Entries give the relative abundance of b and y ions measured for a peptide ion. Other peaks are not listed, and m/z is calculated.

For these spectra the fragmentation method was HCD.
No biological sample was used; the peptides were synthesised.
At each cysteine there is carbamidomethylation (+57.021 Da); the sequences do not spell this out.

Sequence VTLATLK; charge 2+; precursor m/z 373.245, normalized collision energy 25
147.113 [7] y1
201.123 [31] b2
260.197 [7] y2
273.186 [2] y5(2+)
323.710 [3] y6(2+)
361.245 [9] y3
432.282 [20] y4
545.366 [100] y5
646.413 [92] y6

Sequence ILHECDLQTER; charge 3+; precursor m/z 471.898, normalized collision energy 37
175.119 [63] y1
227.175 [2] b2
304.162 [21] y2
327.157 [3] b5(2+)
364.234 [45] b3
381.193 [3] y6(2+)
384.671 [11] b6(2+)
405.209 [100] y3
493.277 [19] b4
533.268 [74] y4
594.259 [4] y9(2+)
646.352 [10] y5
653.308 [9] b5
761.379 [3] y6
768.334 [53] b6
881.419 [3] b7
921.409 [3] y7
1050.452 [4] y8

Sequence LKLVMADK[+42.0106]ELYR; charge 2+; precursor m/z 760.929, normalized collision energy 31
175.119 [7] y1
242.186 [34] b2
338.182 [4] y2
355.270 [25] b3
451.266 [5] y3
454.339 [9] b4
534.263 [2] y8(2+)
580.309 [3] y4
585.379 [4] b5
656.416 [1] b6
704.387 [21] y11(2+)
750.414 [23] y5
771.443 [2] b7
865.441 [18] y6
936.479 [44] y7
1067.519 [100] y8
1070.591 [2] b9
1166.587 [69] y9
1279.672 [87] y10